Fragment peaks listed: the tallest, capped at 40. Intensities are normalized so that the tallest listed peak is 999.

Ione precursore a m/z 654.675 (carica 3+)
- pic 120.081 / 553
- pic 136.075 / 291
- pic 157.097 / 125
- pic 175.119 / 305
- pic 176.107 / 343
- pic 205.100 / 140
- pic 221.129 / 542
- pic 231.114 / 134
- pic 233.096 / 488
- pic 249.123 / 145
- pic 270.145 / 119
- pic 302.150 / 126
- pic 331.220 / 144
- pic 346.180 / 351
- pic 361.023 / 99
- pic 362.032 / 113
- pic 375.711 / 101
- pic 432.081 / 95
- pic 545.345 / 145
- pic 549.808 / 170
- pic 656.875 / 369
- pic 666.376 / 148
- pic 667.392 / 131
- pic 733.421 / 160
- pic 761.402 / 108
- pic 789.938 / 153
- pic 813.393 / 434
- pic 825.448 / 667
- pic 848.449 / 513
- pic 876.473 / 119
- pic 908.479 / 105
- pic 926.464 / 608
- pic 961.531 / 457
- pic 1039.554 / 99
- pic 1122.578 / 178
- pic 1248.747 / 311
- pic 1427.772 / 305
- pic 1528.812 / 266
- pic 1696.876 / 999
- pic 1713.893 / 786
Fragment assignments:
175.119 y1 +R
331.220 y2 +R
549.808 y9 2+
656.875 y11 2+ +LT
1427.772 y12 +D
1528.812 y13 +T
1713.893 y15 +AN
249.123 b2 +FT
1248.747 y11-CH4SO
1696.876 y15-NH3
848.449 y15-H2O 2+
231.114 b2-H2O
302.150 b3-H2O
221.129 a2
346.180 internal M[Oxidation]VV
120.081 F immonium
Putative IDs:
1. FTANTDLTPLM[Oxidation]VVPDRR, 0.90
Intensity explained: 53%
Backbone bonds with an ion: 7 of 16
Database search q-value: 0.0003
Source protein: Uncharacterized protein LOC113504293 isoform X1 (LOC113504293, A0A7E5WNM7)
Position in protein: 684-700
Species: Trichoplusia ni
Order not shown by the fragments: F1-T2, A3-N4, L7-T8, P9-D15

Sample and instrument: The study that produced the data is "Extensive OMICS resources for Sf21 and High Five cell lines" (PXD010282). Organisms in this study: Spodoptera frugiperda and Trichoplusia ni. Experimental condition: strain: High Five; material: cells; extract: tryptic peptides, high pH reversed-phase prefractionated; method: MaxQuant Andromeda peak list, HCD FTMS. Proteolytic enzyme: trypsin. Where isotope peaks gave a fragment's charge, it was converted to its singly charged m/z.